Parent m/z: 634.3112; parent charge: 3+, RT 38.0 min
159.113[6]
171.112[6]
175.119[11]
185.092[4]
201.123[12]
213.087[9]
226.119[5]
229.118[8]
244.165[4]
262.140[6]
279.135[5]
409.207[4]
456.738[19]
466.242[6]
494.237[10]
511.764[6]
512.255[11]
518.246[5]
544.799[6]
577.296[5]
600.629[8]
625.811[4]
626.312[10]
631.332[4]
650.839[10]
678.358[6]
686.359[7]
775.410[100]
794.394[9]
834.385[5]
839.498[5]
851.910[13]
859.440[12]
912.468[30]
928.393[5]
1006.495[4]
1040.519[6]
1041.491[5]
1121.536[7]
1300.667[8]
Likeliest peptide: TPDSEAPDVESREDLIK
Reliability: 90%
Mods: none
Molecular formula: C79H129N21O33
Backbone bonds with an ion: 6 of 16
Protein match: Protein phosphatase 1 regulatory subunit 21 (Ppp1r21, Q3TDD9)
Position in protein: 652-668
Observed mass: 1899.912 Da
Order not fixed by the main ion series: S4-E5, P7-D8, V9-K17
Annotation:
a2 171.11
y9^2 544.80
y16^3 600.63
y11^2 650.84
y12^2 686.36
y14^2 794.39
y15^2 851.91
y11 1300.67
Probably mixed in: DLQHPNEFIR/2 at m/z 634.82, with y1 175.12, b2 229.12, b4 494.24, y5 678.36, y6 775.41, y7 912.47, y8 1040.52

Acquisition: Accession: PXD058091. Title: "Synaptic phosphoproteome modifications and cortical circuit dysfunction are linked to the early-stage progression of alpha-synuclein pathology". The sample comes from Mus musculus. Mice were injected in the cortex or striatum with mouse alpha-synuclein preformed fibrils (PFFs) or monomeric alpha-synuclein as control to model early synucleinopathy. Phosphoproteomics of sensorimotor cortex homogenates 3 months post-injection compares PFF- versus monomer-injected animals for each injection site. The sample: strain: C57; material: sensorimotor cortex homogenate; treatment: alpha-synuclein preformed fibrils; time: 3 months post-injection; extract: phosphopeptide enrichment (PolyMAC). Cleavage enzyme: trypsin. How were the spectra acquired? On Orbitrap Fusion Lumos, using HCD.